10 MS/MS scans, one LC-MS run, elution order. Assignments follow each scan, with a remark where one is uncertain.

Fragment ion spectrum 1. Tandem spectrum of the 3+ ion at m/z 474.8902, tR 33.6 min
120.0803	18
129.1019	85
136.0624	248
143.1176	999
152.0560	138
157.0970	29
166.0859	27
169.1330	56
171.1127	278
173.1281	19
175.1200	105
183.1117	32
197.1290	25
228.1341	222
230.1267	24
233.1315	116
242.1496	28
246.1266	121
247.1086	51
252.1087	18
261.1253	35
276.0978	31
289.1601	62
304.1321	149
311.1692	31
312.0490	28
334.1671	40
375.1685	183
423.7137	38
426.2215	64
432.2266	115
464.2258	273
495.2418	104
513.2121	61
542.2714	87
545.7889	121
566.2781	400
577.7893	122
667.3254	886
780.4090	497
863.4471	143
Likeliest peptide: AVAGVM[+15.9949]ITAS[+79.9663]HNR
How sure: confident
Next best: none in contention
Share of listed intensity explained: 80%
Marked peaks:
| m/z | ion |
|---|---|
| 175.1200 | y1 |
| 289.1601 | y2 |
| 426.2215 | y3 |
| 513.2121 | y8²⁺ |
| 171.1127 | b2 |
| 242.1496 | b3 |
| 495.2418 | y4-H3PO4 |
| 566.2781 | y5-H3PO4 |
| 667.3254 | y6-H3PO4 |
| 334.1671 | y6-H3PO4²⁺ |
| 780.4090 | y7-H3PO4 |
| 464.2258 | y8-H3PO4²⁺ |
| 542.2714 | y10-H3PO4²⁺ |
| 577.7893 | y11-H3PO4²⁺ |
| 143.1176 | a2 |
| 129.1019 | internal-GV-CO |
| 157.0970 | internal-GV |
| 228.1341 | internal-VAG |
| 233.1315 | internal-M[+15.9949]I-CO |
| 247.1086 | internal-VM[+15.9949] |
| 252.1087 | internal-HN |
| 261.1253 | internal-M[+15.9949]I |
| 304.1321 | internal-GVM[+15.9949] |
| 375.1685 | internal-AGVM[+15.9949] |

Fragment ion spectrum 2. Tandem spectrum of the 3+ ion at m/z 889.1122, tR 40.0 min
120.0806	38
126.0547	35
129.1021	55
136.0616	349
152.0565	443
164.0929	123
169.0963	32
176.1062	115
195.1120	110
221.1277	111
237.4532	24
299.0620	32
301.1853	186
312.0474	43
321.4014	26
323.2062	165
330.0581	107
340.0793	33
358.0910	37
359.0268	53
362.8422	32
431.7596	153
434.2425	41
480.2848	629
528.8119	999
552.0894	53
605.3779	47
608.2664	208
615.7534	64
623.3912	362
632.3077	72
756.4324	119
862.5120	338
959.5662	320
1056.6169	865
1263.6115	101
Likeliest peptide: FTPPAESGS[+79.9663]PSKETLPPPAAPPKPGK
How sure: unlikely
Next best: FT[+79.9663]PPAESGSPSKETLPPPAAPPKPGK [unlikely]; FTPPAESGSPS[+79.9663]KETLPPPAAPPKPGK [unlikely]; FTPPAESGSPSKET[+79.9663]LPPPAAPPKPGK [unlikely]
Marked peaks for the first candidate:
| m/z | ion |
|---|---|
| 301.1853 | y3 |
| 623.3912 | y6 |
| 862.5120 | y9 |
| 431.7596 | y9²⁺ |
| 959.5662 | y10 |
| 480.2848 | y10²⁺ |
| 1056.6169 | y11 |
| 528.8119 | y11²⁺ |
| 129.1021 | y1-H2O |
| 221.1277 | a2 |
| 169.0963 | internal-PA |
| 195.1120 | internal-PP |
| 323.2062 | internal-PPK |
| 120.0806 | immonium F |

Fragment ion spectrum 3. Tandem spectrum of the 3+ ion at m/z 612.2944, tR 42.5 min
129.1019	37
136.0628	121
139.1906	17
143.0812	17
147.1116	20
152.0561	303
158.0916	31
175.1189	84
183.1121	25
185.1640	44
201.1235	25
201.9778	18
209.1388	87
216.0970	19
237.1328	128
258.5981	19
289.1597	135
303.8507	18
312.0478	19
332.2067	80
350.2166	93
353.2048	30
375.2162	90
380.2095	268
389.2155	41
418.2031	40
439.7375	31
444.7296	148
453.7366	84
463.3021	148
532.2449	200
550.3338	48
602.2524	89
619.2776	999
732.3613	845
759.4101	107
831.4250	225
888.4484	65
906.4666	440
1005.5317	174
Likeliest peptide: HVILSGS[+79.9663]TEVISNEGGR
How sure: likely
Next best: HVILSGST[+79.9663]EVISNEGGR [unlikely]
Marked peaks for the first candidate:
| m/z | ion |
|---|---|
| 175.1189 | y1 |
| 289.1597 | y3 |
| 418.2031 | y4 |
| 532.2449 | y5 |
| 619.2776 | y6 |
| 732.3613 | y7 |
| 831.4250 | y8 |
| 237.1328 | b2 |
| 350.2166 | b3 |
| 463.3021 | b4 |
| 550.3338 | b5 |
| 158.0916 | y1-NH3 |
| 602.2524 | y6-NH3 |
| 332.2067 | b3-H2O |
| 389.2155 | b8-H3PO4²⁺ |
| 906.4666 | b9-H3PO4 |
| 453.7366 | b9-H3PO4²⁺ |
| 1005.5317 | b10-H3PO4 |
| 209.1388 | a2 |
| 183.1121 | internal-LS-H2O |
| 201.1235 | internal-LS |

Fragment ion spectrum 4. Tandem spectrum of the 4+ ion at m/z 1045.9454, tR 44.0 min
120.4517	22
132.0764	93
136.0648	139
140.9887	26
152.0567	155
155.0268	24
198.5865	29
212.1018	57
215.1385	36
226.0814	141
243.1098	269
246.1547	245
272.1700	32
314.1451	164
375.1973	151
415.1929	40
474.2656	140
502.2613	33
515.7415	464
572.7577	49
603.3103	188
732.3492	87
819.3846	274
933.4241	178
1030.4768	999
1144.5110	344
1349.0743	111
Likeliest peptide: NQATSATSEKDNDDDQS[+79.9663]DKGTYTIELENPNSEEVEAR
How sure: unlikely
Next best: NQATSATS[+79.9663]EKDNDDDQSDKGTYTIELENPNSEEVEAR [unlikely]; NQATS[+79.9663]ATSEKDNDDDQSDKGTYTIELENPNSEEVEAR [unlikely]; NQATSATSEKDNDDDQSDKGTYT[+79.9663]IELENPNSEEVEAR [unlikely]
Marked peaks for the first candidate:
| m/z | ion |
|---|---|
| 246.1547 | y2 |
| 375.1973 | y3 |
| 474.2656 | y4 |
| 603.3103 | y5 |
| 732.3492 | y6 |
| 819.3846 | y7 |
| 933.4241 | y8 |
| 1030.4768 | y9 |
| 515.7415 | y9²⁺ |
| 1144.5110 | y10 |
| 572.7577 | y10²⁺ |
| 243.1098 | b2 |
| 314.1451 | b3 |
| 415.1929 | b4 |
| 226.0814 | b2-NH3 |
| 1349.0743 | b25-H3PO4²⁺ |
| 212.1018 | internal-NP |
| 215.1385 | internal-TI |

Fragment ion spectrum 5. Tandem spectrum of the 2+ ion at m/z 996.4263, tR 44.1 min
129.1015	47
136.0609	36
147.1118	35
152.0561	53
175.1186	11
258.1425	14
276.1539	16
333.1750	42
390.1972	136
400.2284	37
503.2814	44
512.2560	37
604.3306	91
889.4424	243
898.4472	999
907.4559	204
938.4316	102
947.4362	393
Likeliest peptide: AS[+79.9663]QSRPNSS[+79.9663]ALETLGGEK
How sure: unlikely
Next best: ASQS[+79.9663]RPNSS[+79.9663]ALETLGGEK [unlikely]; AS[+79.9663]QSRPNS[+79.9663]SALETLGGEK [unlikely]; ASQS[+79.9663]RPNS[+79.9663]SALETLGGEK [unlikely]
Marked peaks for the first candidate:
| m/z | ion |
|---|---|
| 147.1118 | y1 |
| 276.1539 | y2 |
| 333.1750 | y3 |
| 390.1972 | y4 |
| 503.2814 | y5 |
| 604.3306 | y6 |
| 129.1015 | y1-H2O |
| 258.1425 | y2-H2O |
| 512.2560 | b5-H3PO4 |
| 947.4362 | precursor-H3PO4²⁺ |

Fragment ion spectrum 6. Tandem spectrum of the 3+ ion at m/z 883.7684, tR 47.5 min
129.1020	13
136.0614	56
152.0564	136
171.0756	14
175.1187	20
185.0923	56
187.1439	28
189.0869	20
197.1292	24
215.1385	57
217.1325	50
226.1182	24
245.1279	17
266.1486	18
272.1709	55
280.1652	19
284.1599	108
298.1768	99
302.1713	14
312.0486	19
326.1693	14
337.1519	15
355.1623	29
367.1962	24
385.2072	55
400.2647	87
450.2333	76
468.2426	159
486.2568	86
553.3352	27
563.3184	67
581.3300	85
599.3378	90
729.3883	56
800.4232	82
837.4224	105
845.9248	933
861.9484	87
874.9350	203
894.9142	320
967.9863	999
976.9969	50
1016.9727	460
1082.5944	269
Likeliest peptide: STLTTLPFPGAEANS[+79.9663]PGKAEAEKPR
How sure: probable
Next best: none in contention
Share of listed intensity explained: 75%
Marked peaks:
| m/z | ion |
|---|---|
| 175.1187 | y1 |
| 272.1709 | y2 |
| 400.2647 | y3 |
| 729.3883 | y6 |
| 800.4232 | y7 |
| 1082.5944 | y10 |
| 894.9142 | y17²⁺ |
| 1016.9727 | y19²⁺ |
| 189.0869 | b2 |
| 302.1713 | b3 |
| 845.9248 | y17-H3PO4²⁺ |
| 967.9863 | y19-H3PO4²⁺ |
| 171.0756 | b2-H2O |
| 284.1599 | b3-H2O |
| 385.2072 | b4-H2O |
| 486.2568 | b5-H2O |
| 599.3378 | b6-H2O |
| 187.1439 | internal-TL-CO |
| 197.1292 | internal-TL-H2O |
| 215.1385 | internal-TL |
| 217.1325 | internal-PF-CO |
| 226.1182 | internal-PGA |
| 245.1279 | internal-PF |
| 355.1623 | internal-PGAE |

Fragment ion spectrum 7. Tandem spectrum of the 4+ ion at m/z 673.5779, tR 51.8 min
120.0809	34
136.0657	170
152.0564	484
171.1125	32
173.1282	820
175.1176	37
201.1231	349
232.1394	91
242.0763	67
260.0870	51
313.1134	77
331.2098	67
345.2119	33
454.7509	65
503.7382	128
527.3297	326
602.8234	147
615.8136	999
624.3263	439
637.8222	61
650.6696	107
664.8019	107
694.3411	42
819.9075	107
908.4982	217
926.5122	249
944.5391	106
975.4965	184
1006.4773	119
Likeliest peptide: SLLGDSAPTLHLNKGT[+79.9663]PSQS[+79.9663]PVVGR
How sure: possible
Next best: SLLGDSAPTLHLNKGT[+79.9663]PS[+79.9663]QSPVVGR [unlikely]; SLLGDSAPT[+79.9663]LHLNKGTPSQS[+79.9663]PVVGR [unlikely]
Marked peaks for the first candidate:
| m/z | ion |
|---|---|
| 175.1176 | y1 |
| 232.1394 | y2 |
| 331.2098 | y3 |
| 527.3297 | y5 |
| 694.3411 | y6 |
| 1006.4773 | y9 |
| 503.7382 | y9²⁺ |
| 201.1231 | b2 |
| 908.4982 | y9-H3PO4 |
| 454.7509 | y9-H3PO4²⁺ |
| 637.8222 | y12-H3PO4²⁺ |
| 819.9075 | y15-H3PO4²⁺ |
| 975.4965 | y18-H3PO4²⁺ |
| 173.1282 | a2 |
| 171.1125 | internal-LG |
| 242.0763 | internal-GDS-H2O |
| 260.0870 | internal-GDS |

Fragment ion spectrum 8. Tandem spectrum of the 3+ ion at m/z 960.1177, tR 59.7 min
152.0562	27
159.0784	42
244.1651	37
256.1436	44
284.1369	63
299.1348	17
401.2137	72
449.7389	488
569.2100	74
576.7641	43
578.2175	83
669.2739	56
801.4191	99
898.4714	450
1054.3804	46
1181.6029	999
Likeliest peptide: RESGSGPS[+79.9663]TDTLSAASLPWPPGSSQLGR
How sure: unlikely
Next best: RESGS[+79.9663]GPSTDTLSAASLPWPPGSSQLGR [unlikely]; RES[+79.9663]GSGPSTDTLSAASLPWPPGSSQLGR [unlikely]; RESGSGPST[+79.9663]DTLSAASLPWPPGSSQLGR [unlikely]
Marked peaks for the first candidate:
| m/z | ion |
|---|---|
| 801.4191 | y8 |
| 401.2137 | y8²⁺ |
| 898.4714 | y9 |
| 449.7389 | y9²⁺ |
| 1181.6029 | y11 |
| 1054.3804 | b10 |
| 578.2175 | b11²⁺ |
| 569.2100 | b11-H2O²⁺ |
| 669.2739 | b13-H2O²⁺ |
| 256.1436 | internal-PW-CO |
| 284.1369 | internal-PW |
| 299.1348 | internal-GSGP |

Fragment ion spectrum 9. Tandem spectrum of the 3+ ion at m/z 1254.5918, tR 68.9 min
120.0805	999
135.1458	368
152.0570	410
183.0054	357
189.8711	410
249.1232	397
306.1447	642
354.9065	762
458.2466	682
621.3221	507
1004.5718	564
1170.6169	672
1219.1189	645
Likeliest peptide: SAFTPATATGSS[+79.9663]PS[+79.9663]PVLGQGEKVEGLQAQALYPWR
How sure: unlikely
Next best: SAFTPATATGS[+79.9663]SPS[+79.9663]PVLGQGEKVEGLQAQALYPWR [unlikely]; SAFTPATATGS[+79.9663]S[+79.9663]PSPVLGQGEKVEGLQAQALYPWR [unlikely]
Marked peaks for the first candidate:
| m/z | ion |
|---|---|
| 458.2466 | y3 |
| 621.3221 | y4 |
| 306.1447 | b3 |
| 120.0805 | immonium F |

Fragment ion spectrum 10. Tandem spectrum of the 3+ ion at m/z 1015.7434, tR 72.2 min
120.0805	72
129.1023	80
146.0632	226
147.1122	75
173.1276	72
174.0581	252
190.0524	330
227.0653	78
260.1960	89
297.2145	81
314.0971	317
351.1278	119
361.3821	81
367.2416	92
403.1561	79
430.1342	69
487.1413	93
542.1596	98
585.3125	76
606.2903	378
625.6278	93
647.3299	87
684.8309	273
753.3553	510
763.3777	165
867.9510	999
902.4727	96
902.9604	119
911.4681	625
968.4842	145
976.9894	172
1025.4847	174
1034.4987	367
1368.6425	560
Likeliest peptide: [+42.0106]-MEDS[+79.9663]M[+15.9949]DMDMSPLRPQNYLFGC[+57.0215]ELK
How sure: possible
Next best: [+42.0106]-MEDS[+79.9663]MDM[+15.9949]DMSPLRPQNYLFGC[+57.0215]ELK [unlikely]; [+42.0106]-M[+15.9949]EDS[+79.9663]MDMDMSPLRPQNYLFGC[+57.0215]ELK [unlikely]
Marked peaks for the first candidate:
| m/z | ion |
|---|---|
| 147.1122 | y1 |
| 260.1960 | y2 |
| 606.2903 | y5 |
| 753.3553 | y6 |
| 1368.6425 | y11 |
| 684.8309 | y11²⁺ |
| 867.9510 | y14²⁺ |
| 911.4681 | y15²⁺ |
| 976.9894 | y16²⁺ |
| 1034.4987 | y17²⁺ |
| 174.0581 | b1 |
| 129.1023 | y1-H2O |
| 902.9604 | y15-NH3²⁺ |
| 968.4842 | y16-NH3²⁺ |
| 1025.4847 | y17-H2O²⁺ |
| 487.1413 | b4-H3PO4 |
| 146.0632 | a1 |
| 367.2416 | internal-PLR |
| 763.3777 | internal-PQNYLF |
| 120.0805 | immonium F |

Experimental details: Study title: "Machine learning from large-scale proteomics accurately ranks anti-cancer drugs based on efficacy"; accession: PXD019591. Species sampled: Homo sapiens. Sample details: material: cancer cell line. Digestion was done with trypsin. For these measurements the instrument was Q Exactive Plus.